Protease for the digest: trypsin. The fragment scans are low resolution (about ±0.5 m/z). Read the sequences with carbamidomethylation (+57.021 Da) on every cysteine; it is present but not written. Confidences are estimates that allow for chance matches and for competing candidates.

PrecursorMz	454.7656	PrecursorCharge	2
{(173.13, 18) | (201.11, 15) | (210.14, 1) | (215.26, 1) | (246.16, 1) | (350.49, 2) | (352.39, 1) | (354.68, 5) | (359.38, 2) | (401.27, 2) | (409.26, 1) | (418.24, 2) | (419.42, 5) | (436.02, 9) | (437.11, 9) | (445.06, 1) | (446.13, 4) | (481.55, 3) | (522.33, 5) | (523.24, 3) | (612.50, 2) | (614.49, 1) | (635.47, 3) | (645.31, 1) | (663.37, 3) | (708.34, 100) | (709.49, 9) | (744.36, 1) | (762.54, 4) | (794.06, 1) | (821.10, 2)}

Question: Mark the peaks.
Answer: y2 (246.16) | y3 (359.38) | y4 (522.33) | y5 (708.34) | y5^2+ (354.68) | b2 (201.11) | b5 (663.37) | b6 (762.54) | b5-18 (645.31) | b6-18 (744.36) | a2 (173.13) | y5 isotope (709.49)

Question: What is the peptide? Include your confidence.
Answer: SLWYLVK (0.99)

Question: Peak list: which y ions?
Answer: y2, y3, y4 and y5.

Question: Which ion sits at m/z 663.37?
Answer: m/z 663.37 is assigned as b5, that is, the first 5 residues (SLWYL), charge 1+.